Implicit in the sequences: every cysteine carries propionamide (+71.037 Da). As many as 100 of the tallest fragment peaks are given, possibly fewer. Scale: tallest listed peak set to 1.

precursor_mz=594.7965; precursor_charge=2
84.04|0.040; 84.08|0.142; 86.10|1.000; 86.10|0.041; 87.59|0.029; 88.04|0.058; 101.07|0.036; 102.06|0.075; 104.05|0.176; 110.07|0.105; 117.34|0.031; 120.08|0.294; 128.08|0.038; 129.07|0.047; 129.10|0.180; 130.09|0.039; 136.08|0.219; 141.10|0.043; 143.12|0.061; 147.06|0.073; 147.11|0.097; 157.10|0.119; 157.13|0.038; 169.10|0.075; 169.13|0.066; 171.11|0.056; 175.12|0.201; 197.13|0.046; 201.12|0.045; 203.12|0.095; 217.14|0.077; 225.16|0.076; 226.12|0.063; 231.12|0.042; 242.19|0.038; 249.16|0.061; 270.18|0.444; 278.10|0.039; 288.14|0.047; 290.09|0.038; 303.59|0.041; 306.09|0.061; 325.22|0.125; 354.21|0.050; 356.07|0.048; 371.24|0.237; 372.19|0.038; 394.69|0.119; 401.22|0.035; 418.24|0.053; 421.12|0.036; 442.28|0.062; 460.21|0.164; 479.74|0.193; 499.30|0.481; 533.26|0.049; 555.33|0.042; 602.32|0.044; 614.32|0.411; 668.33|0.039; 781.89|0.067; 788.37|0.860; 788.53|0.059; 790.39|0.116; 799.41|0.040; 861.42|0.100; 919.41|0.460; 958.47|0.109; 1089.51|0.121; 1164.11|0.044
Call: VGLMCDGAPVR - 99%
Formula: C49H85N15O15S2
Calculated monoisotopic mass: 1187.5791 Da
Matched intensity: 66%
Bond coverage: 9 of 10
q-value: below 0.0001
Protein's organism: Bos taurus
Measured neutral mass: 1187.578 Da
Residues the ladder does not order: P9-V10
Peak assignments: 86.10 (Imm-L/I), 788.37 (y7), 499.30 (y5), 919.41 (y8), 270.18 (b3), 614.32 (y6), 371.24 (y3), 175.12 (y1), 129.10 (a2), 104.05 (Imm-M), 460.21 (y8++), 1089.51 (y10), 394.69 (y7++), 157.10 (b2), 169.10 (int. AP), 169.13 (int. PV-CO), 226.12 (int. GAP), 442.28 (y4), 143.12 (int. GL-CO), 306.09 (int. MC), 88.04 (Imm-D), 171.11 (int. GL), 354.21 (y3-NH3), 129.07 (int. GA), 197.13 (int. PV), 141.10 (int. AP-CO), 278.10 (int. MC-CO), 242.19 (a3), 421.12 (int. MCD), 101.07 (int. GA-CO), 401.22 (b4)

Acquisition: The sample was obtained from Bos taurus. Sample conditions: strain: German Holstein; material: kidney cortex and medulla; medium: total mixed ration, 15% crude protein. The protease used was trypsin. Analysis was carried out on Q Exactive HF.